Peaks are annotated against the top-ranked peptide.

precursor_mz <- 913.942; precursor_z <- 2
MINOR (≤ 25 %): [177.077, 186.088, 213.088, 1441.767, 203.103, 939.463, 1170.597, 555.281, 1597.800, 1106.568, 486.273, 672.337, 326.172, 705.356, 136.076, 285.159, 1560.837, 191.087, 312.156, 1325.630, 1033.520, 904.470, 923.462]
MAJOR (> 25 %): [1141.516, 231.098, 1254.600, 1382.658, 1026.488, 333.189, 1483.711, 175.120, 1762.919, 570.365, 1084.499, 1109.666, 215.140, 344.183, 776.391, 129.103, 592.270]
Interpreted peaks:
175.12	y1 +R
333.19	y3 +GT
592.27	y6 +SGD
705.36	y7 +L
776.39	y8 +A
939.46	y9 +Y
1026.49	y10 +S
1141.52	y11 +D
1254.60	y12 +I
1325.63	y13 +A
1382.66	y14 +G
1483.71	y15 +T
231.10	b2 +TE
344.18	b3 +L
213.09	b2-H2O
326.17	b3-H2O
555.28	b6-H2O
203.10	a2
215.14	internal LT
136.08	imm(Y)
Suggested sequence: TELTGAIDSYALSGDGTR [99%]
Chemical formula: C76H123N21O31
Explained intensity: 63%
Bond coverage: 13 of 17
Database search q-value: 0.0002
Order not shown by the fragments: T1-E2, S13-D15, G16-T17

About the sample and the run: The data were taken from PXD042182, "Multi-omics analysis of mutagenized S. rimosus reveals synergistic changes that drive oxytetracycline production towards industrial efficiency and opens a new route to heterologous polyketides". Sample: Streptomyces rimosus subsp. rimosus. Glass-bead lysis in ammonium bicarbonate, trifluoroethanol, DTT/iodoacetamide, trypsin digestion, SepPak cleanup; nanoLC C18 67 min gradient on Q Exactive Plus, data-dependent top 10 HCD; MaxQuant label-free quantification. Sample conditions: material: cells. The proteins had been digested by trypsin. Fragment peaks have been charge-reduced to 1+ wherever their charge could be determined.